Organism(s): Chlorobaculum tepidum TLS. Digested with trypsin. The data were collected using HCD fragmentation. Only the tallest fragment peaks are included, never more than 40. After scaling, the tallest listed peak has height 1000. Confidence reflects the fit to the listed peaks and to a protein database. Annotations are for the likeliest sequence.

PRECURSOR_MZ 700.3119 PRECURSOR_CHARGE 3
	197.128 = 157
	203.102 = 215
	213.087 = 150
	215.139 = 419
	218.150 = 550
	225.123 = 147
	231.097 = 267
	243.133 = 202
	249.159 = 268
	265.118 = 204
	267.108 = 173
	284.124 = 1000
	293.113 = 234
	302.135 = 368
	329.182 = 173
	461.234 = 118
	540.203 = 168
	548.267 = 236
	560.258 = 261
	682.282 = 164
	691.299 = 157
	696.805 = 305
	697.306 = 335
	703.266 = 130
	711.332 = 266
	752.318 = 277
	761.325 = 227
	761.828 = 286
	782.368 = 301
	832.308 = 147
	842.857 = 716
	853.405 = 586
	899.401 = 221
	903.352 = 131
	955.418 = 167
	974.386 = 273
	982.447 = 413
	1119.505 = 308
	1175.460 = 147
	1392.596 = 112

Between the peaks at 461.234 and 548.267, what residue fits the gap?
Peak-to-peak difference 87.033; matches serine (S), residue mass 87.032.

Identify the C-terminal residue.
The residue is lysine (K).

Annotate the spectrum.
284.124: b3-H2O; 842.857: y15++; 853.405: y8; 218.150: y2; 215.139: internal EL-CO; 982.447: y9; 302.135: b3; 697.306: y13++ isotope; 1119.505: y10; 696.805: y13++; 782.368: y7; 761.828: y14++ isotope; 752.318: y14-H2O++; 231.097: internal TE; 711.332: y6; 560.258: y10++; 548.267: y5; 293.113: internal YE; 761.325: y14++; 899.401: y16++; 203.102: internal TE-CO; 265.118: internal YE-CO; 243.133: internal EL; 267.108: internal EH; 329.182: y3-H2O; 213.087: internal TE-H2O; 225.123: internal EL-H2O; 461.234: y4; 1392.596: y13

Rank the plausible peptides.
ATELYEGSEHEAAYSNEAK, 99%